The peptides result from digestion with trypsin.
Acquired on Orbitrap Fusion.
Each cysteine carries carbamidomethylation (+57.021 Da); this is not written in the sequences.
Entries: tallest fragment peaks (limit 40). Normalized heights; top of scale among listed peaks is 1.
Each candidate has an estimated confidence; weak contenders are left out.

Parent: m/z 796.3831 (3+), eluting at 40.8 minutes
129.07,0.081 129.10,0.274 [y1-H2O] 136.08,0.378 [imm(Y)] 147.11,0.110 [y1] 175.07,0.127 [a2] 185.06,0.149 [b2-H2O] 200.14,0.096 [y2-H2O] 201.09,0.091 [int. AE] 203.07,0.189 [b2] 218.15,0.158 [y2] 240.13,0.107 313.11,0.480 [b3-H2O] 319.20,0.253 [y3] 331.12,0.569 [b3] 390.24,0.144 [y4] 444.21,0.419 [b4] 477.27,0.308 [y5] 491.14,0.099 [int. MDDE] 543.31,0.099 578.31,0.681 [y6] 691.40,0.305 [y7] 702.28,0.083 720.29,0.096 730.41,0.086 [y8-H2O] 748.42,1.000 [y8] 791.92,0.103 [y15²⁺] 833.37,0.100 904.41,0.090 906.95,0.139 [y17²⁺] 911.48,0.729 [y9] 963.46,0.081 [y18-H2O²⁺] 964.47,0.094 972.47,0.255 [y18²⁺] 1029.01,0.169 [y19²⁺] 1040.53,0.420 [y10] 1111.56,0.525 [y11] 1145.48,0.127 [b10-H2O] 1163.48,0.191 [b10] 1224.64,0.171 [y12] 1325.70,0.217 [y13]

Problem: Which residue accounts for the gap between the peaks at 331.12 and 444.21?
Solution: The interval measures 113.09 and matches leucine or isoleucine (L/I), residue mass 113.08.

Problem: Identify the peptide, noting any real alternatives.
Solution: DSQLMDDEKTLAEYGLTSATAK
Certainty: very high, 99%

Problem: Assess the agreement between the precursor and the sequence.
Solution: The error is +2.7 ppm relative to the theoretical m/z of 796.3809.

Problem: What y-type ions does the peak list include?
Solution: y1, y2, y3, y4, y5, y6, y7, y8, y9, y10, y11, y12, y13, y15, y17, y18 and y19.